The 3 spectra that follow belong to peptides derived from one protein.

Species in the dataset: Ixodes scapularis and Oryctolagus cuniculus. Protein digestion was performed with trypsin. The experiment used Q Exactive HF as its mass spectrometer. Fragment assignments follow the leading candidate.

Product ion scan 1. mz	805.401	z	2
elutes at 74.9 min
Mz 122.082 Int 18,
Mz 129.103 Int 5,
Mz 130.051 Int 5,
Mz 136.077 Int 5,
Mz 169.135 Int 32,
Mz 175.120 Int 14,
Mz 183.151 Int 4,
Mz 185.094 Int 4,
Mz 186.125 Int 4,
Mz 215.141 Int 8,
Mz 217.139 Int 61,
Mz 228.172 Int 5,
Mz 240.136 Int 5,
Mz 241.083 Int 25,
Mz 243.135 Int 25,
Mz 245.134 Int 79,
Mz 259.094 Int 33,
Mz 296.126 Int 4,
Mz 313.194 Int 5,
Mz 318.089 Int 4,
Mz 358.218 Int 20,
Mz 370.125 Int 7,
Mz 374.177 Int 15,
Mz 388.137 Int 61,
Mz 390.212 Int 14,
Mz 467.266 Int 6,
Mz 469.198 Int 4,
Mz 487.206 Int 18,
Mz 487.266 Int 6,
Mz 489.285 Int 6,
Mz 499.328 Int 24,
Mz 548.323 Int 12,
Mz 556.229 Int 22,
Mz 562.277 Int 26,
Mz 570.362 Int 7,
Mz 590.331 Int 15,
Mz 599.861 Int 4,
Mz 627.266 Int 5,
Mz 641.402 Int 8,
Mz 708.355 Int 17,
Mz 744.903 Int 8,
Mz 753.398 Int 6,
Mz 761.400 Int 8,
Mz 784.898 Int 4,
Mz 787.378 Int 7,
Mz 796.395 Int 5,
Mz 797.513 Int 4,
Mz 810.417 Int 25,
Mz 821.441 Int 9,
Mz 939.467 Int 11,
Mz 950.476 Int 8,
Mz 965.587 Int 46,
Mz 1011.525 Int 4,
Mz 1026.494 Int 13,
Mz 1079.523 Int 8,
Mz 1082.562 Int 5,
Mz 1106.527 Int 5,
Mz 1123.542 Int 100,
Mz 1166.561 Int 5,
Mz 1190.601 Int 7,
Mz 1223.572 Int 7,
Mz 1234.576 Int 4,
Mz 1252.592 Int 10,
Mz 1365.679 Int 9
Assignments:
175.12,y1
390.21,y3
489.29,y4
590.33,y5
753.40,y6
810.42,y7
939.47,y8
1026.49,y9
1123.54,y10
562.28,y10++
1252.59,y11
1365.68,y12
245.13,b2
358.22,b3
487.27,b4
1106.53,y10-NH3
1234.58,y11-H2O
217.14,a2
796.40,prec-H2O++
185.09,internal PS
215.14,internal LE-CO
243.14,internal LE
374.18,internal MLE
136.08,immonium Y
Ranking:
* IMLEPSEGYTVTNR | 99%

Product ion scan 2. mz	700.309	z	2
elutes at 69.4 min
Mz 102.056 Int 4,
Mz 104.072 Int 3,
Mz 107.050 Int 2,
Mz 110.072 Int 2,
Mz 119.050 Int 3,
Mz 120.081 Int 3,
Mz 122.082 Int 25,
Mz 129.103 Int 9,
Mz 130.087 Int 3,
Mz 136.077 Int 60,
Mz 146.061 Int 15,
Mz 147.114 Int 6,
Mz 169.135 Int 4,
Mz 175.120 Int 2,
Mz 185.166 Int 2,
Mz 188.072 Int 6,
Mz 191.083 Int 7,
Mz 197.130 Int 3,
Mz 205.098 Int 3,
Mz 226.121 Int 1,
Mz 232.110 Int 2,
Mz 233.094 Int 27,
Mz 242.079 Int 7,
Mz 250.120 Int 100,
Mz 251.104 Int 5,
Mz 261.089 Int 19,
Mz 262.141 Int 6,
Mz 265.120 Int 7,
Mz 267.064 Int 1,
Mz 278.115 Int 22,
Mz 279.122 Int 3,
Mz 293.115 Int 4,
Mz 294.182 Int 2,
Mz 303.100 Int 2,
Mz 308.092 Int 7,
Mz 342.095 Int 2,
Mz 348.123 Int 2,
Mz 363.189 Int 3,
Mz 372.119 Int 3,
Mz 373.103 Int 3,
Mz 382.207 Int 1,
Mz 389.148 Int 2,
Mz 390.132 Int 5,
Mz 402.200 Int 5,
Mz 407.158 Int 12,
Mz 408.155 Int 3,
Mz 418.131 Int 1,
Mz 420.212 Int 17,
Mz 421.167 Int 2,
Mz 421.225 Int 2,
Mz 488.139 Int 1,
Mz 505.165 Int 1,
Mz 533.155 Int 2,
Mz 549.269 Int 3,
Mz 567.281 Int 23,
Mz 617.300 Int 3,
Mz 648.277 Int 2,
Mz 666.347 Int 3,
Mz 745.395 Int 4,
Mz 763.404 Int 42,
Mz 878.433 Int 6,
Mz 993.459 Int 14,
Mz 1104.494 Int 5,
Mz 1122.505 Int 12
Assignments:
147.11,y1
262.14,y2
363.19,y3
420.21,y4
567.28,y5
666.35,y6
763.40,y7
382.21,y7++
878.43,y8
993.46,y9
1122.51,y10
278.12,b2
407.16,b3
129.10,y1-H2O
130.09,y1-NH3
402.20,y4-H2O
549.27,y5-H2O
745.40,y7-H2O
1104.49,y10-H2O
261.09,b2-NH3
389.15,b3-H2O
390.13,b3-NH3
505.17,b4-NH3
250.12,a2
169.14,internal PV-CO
197.13,internal PV
205.10,internal FG
265.12,internal YE-CO
293.12,internal YE
617.30,internal PVFGTD
102.06,immonium E
120.08,immonium F
136.08,immonium Y
Ranking:
* NYEDDPVFGTDK | 99%

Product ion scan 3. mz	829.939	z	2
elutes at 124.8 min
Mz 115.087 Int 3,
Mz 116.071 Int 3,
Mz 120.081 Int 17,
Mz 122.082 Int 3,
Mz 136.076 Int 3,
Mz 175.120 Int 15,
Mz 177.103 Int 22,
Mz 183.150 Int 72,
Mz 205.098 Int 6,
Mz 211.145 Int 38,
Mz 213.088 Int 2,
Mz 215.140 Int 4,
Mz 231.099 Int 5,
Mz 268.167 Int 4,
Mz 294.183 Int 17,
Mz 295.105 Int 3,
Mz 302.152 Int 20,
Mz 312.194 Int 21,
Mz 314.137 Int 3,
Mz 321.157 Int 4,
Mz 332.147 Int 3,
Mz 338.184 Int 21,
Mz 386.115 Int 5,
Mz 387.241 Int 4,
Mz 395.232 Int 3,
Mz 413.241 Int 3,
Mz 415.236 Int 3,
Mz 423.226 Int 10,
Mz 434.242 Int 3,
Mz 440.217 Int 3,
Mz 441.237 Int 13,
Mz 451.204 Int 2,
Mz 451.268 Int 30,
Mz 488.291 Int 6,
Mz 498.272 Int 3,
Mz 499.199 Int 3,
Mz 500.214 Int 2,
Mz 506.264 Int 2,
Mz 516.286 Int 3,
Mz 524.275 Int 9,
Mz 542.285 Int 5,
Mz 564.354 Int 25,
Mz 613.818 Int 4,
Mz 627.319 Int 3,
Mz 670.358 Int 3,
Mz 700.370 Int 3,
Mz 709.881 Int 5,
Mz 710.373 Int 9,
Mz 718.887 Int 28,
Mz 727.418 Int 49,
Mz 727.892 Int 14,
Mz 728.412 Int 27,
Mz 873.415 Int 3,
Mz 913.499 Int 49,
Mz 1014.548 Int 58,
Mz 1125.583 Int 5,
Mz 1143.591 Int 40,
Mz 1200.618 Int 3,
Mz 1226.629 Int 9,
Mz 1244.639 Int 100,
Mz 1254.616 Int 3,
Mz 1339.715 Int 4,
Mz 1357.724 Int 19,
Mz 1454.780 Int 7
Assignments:
175.12,y1
338.18,y2
451.27,y3
564.35,y4
727.42,y5
913.50,y6
1014.55,y7
1143.59,y8
1244.64,y9
1357.72,y10
1454.78,y11
727.89,y11++
205.10,b2
302.15,b3
415.24,b4
516.29,b5
321.16,y2-NH3
434.24,y3-NH3
1125.58,y8-H2O
1226.63,y9-H2O
613.82,y9-H2O++
1339.72,y10-H2O
670.36,y10-H2O++
718.89,y11-H2O++
498.27,b5-H2O
627.32,b6-H2O
177.10,a2
387.24,a4
488.29,a5
183.15,internal PL-CO
211.15,internal PL
213.09,internal TE-H2O
215.14,internal LT
231.10,internal TE
294.18,internal PLT-H2O
312.19,internal PLT
314.14,internal TET-H2O
332.15,internal TET
441.24,internal PLTE
451.20,internal TWY
542.29,internal PLTET
120.08,immonium F
136.08,immonium Y
Ranking:
* GFPLTETWYILYR | 99%

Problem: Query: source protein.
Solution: Salivary lipocalin (IscW_ISCW003336, B7PAK0, Ixodes scapularis).

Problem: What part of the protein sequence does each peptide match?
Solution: GFPLTETWYILYR (39-51), NYEDDPVFGTDK (52-63), IMLEPSEGYTVTNR (95-108).

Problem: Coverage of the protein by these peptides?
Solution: That is 39 of 182 residues, so 21%.